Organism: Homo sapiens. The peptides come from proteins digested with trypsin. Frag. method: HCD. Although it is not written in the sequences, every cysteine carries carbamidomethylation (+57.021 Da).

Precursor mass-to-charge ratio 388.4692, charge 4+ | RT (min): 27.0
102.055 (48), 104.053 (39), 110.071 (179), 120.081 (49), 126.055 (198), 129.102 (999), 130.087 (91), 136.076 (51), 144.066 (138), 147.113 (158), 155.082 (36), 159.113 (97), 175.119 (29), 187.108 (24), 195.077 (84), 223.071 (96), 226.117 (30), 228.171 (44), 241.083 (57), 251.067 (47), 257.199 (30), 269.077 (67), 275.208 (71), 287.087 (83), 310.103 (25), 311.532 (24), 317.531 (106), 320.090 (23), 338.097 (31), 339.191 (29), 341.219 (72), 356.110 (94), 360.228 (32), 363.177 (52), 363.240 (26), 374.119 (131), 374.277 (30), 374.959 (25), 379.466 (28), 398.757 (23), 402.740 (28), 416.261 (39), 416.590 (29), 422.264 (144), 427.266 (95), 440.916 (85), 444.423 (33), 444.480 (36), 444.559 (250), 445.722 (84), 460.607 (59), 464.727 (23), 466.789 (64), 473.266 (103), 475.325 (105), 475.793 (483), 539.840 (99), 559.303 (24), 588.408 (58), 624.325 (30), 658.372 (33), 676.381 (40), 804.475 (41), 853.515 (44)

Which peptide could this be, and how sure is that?
(+42.01)-EDSVKPGAHLTVKK
Estimated probability: 99%

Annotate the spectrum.
- 102.055: imm(E)
- 110.071: imm(H)
- 129.102: y1-H2O
- 130.087: y1-NH3
- 144.066: a1
- 147.113: y1
- 155.082: int PG
- 159.113: y4^3
- 187.108: int SV
- 226.117: int PGA
- 228.171: int VK
- 257.199: y2-H2O
- 269.077: b2-H2O
- 275.208: y2
- 287.087: b2
- 317.531: y9^3
- 356.110: b3-H2O
- 360.228: y10^3
- 363.177: int PGAH
- 363.240: y6^2
- 374.119: b3
- 374.277: y3
- 398.757: y7^2
- 422.264: y12^3
- 427.266: y8^2
- 460.607: y13^3
- 466.789: y9-H2O^2
- 475.325: y4
- 475.793: y9^2
- 539.840: y10^2
- 588.408: y5

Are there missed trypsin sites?
The peptide has 1, after K13.